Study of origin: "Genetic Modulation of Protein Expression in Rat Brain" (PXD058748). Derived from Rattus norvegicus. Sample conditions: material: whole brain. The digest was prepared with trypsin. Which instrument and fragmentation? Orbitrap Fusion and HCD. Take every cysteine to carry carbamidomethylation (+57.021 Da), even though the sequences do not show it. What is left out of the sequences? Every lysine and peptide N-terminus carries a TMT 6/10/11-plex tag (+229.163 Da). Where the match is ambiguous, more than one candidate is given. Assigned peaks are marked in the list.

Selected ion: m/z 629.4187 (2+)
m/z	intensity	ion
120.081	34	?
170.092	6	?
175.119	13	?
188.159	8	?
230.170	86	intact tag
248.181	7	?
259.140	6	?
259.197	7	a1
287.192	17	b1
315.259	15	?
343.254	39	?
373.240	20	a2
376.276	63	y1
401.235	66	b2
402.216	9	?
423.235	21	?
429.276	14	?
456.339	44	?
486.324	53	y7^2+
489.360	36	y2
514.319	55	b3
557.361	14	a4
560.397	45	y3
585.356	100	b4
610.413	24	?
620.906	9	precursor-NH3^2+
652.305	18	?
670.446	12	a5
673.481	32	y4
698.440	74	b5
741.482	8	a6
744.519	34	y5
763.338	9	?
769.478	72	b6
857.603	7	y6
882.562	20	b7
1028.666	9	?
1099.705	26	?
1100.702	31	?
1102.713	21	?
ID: GNIALAIK
Conf.: 0.99
Modifications: only the fixed ones | Monoisotopic mass: 1256.8222 Da | Cleavages seen: 7 of 7 | Precursor neutral mass: 1256.823 Da